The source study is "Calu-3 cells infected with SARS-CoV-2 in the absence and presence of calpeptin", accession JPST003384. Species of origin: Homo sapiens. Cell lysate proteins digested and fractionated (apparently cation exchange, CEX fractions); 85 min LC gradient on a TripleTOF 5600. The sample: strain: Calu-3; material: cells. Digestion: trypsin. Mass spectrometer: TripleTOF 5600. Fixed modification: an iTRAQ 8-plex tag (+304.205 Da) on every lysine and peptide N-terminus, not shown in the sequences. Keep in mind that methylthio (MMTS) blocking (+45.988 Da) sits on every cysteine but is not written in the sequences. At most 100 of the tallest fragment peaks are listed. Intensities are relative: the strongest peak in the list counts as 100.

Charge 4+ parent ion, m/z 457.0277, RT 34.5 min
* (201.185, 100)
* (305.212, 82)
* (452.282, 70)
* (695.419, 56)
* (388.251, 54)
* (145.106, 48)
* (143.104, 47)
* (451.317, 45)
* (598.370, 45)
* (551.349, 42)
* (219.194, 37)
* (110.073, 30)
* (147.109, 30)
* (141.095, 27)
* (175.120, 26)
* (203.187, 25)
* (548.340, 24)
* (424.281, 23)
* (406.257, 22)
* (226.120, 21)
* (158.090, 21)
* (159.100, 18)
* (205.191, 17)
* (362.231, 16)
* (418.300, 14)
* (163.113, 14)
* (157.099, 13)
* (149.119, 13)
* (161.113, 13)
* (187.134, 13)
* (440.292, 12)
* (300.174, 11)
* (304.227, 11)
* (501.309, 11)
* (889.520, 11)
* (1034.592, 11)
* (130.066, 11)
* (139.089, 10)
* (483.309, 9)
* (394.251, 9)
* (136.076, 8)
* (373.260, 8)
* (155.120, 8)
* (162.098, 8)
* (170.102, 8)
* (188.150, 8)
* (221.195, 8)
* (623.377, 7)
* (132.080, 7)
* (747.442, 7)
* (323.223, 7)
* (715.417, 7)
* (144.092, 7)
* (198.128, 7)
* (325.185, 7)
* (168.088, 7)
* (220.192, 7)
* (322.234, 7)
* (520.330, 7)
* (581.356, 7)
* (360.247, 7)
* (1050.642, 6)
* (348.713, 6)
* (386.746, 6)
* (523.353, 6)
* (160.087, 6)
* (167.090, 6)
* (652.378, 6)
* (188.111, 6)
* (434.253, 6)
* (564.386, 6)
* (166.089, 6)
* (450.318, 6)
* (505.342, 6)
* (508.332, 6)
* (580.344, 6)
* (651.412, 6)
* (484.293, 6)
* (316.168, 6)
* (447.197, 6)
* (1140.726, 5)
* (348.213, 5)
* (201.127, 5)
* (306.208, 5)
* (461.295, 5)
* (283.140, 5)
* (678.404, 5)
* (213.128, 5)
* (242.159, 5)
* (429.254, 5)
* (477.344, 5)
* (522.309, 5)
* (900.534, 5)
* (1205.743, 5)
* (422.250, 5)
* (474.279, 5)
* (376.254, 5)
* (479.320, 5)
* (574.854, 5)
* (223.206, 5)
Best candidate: FVM[+15.9949]KPPQVVR (prob. 0.99)
PTMs: oxidation on M3
Formula: C70[13C]14H141N21[15N]2O19S
Theoretical neutral mass: 1824.0905 Da
Intensity explained: 29%
Bonds covered: 7 of 9
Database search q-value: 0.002
Measured neutral mass: 1824.082 Da
Identified fragments: 175.120 y1 +R | 373.260 y3 +VV | 187.134 y3^2 | 501.309 y4 +Q | 598.370 y5 +P | 695.419 y6 +P | 348.213 y6^2 | 452.282 b1 +F | 551.349 b2 +V | 158.090 y1-NH3 | 484.293 y4-NH3 | 678.404 y6-NH3 | 424.281 a1 | 523.353 a2 | 325.185 internal PQV | 305.212 cleaved tag